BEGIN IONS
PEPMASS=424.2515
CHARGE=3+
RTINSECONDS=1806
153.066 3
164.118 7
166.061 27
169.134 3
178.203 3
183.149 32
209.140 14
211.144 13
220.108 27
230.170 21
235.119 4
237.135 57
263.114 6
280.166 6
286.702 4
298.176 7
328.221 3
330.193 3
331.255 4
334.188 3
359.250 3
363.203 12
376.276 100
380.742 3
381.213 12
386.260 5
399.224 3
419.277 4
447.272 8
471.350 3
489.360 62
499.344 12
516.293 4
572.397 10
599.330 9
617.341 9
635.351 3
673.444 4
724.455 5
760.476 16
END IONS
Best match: VHPISTM[+15.9949]IK[+229.1629]
Reliability: very strong, 99%
PTMs: oxidation on M7 and a TMT 6/10/11-plex tag on K9
Chemical formula: C54[13C]4H100N13[15N]O15S
Monoisotopic mass: 1269.7318 Da
Precursor mass error: +0.7 ppm
Share of listed intensity explained: 72%
Bonds covered: 6 of 8
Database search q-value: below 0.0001
Taxon: Mus musculus
Precursor neutral mass: 1269.733 Da
Ion assignments: {"376.28": "y(1)", "489.36": "y(2)", "237.14": "b(2)", "334.19": "b(3)", "447.27": "b(4)", "635.35": "b(6)", "359.25": "y(1)-17", "471.35": "y(2)-18", "572.40": "y(3)-64", "673.44": "y(4)-64", "760.48": "y(5)-64", "516.29": "b(5)-18", "617.34": "b(6)-18", "209.14": "a(2)", "419.28": "a(4)", "183.15": "PI-28 internal", "211.14": "PI internal", "235.12": "HP internal", "280.17": "PIS-18 internal", "298.18": "PIS internal", "399.22": "PIST internal", "230.17": "intact tag"}

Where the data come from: The material is from Mus musculus. Conditions of this sample: run type: fraction series; material: liver; genotype: Hlcs floxed; time: 24 h fasted; tmt mix: eGFP-injected control and iCre-injected Hlcs liver knockout; fraction: 14. The digest was prepared with trypsin. The fragmentation method was HCD, and the measurements were made on Orbitrap Fusion Lumos.